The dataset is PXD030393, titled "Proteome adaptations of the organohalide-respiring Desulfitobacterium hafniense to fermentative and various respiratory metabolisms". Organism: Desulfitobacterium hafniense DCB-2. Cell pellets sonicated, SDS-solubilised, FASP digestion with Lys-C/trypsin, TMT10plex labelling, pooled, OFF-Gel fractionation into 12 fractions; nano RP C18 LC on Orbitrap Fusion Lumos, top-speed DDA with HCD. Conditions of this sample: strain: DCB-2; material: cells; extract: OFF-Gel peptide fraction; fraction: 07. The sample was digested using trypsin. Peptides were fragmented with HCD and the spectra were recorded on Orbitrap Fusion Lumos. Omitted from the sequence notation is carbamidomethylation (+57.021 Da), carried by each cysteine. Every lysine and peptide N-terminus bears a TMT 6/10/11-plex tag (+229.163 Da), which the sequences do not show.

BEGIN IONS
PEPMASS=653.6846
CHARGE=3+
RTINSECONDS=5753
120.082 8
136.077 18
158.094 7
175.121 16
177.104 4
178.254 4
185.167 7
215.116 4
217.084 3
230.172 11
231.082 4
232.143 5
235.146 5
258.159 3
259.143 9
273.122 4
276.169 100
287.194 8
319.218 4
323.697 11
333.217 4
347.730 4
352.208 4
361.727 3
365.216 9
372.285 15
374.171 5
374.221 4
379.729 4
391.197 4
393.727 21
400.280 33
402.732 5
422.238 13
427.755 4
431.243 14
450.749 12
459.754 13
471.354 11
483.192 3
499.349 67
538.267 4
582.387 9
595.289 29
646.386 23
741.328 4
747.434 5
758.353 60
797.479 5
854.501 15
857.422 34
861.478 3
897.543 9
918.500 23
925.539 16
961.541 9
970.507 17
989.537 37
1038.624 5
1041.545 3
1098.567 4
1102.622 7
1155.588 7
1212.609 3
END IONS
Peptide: GIVM[Oxidation]TGGGALVYGFDTR
Match probability: 99%
Lower-ranked matches: n/a
Modified residues: oxidation on M4 | Chemical formula: C84[13C]4H140N21[15N]O26S | Calculated monoisotopic mass: 1958.0134 Da | Error: +9.5 ppm | Bonds covered: 16 of 16 | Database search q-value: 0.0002
Fragment assignments:
* 276.17 = y2
* 499.35 = b3
* 758.35 = y6
* 989.54 = b9
* 857.42 = y7
* 400.28 = b2
* 595.29 = y5
* 646.39 = b4
* 918.50 = b8
* 136.08 = imm. Y
* 970.51 = y8
* 925.54 = b9-CH4SO
* 175.12 = y1
* 854.50 = b8-CH4SO
* 372.29 = a2
* 471.35 = a3
* 230.17 = intact tag
* 259.14 = y2-NH3
* 582.39 = b4-CH4SO
* 961.54 = a9
* 287.19 = b1
* 120.08 = imm. F
* 158.09 = y1-NH3
* 1102.62 = b10
* 1155.59 = y11
* 1038.62 = b10-CH4SO
* 797.48 = b7-CH4SO
* 374.17 = y3-NH3
* 747.43 = b5
* 538.27 = y4
* 1098.57 = y10
* 741.33 = y6-NH3
* 391.20 = y3
* 273.12 = int(TGGG)
* 483.19 = int(YGFD)
* 1041.55 = y9
* 1212.61 = y12
* 217.08 = int(DT)
* 861.48 = b7
* 258.16 = y2-H2O